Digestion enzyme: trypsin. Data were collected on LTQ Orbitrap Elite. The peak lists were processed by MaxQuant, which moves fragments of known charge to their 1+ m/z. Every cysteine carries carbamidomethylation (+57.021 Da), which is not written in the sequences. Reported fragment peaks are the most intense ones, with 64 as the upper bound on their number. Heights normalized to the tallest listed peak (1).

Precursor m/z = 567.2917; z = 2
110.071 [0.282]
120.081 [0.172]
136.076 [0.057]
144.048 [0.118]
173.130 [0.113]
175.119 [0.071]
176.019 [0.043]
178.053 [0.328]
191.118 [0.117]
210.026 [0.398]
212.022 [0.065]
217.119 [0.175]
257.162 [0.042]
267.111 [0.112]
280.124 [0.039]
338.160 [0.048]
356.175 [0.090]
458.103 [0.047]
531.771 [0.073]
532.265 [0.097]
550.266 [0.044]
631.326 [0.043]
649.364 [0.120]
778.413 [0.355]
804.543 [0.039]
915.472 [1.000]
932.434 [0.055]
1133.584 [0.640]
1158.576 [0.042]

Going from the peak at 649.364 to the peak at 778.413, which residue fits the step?
Spacing 129.049 -> glutamate (E), residue mass 129.043.

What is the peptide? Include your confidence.
AFHEEFVVR
Probability: 99%

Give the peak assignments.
{"110.07": "H immonium", "120.08": "F immonium", "175.12": "y1", "191.12": "a2", "257.16": "y2-17", "267.11": "internal HE", "338.16": "b3-18", "356.18": "b3", "531.77": "y8^2+", "649.36": "y5", "778.41": "y6", "915.47": "y7"}

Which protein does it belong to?
RNA-binding protein FXR1 (FXR1, P51114), residues 218 to 226.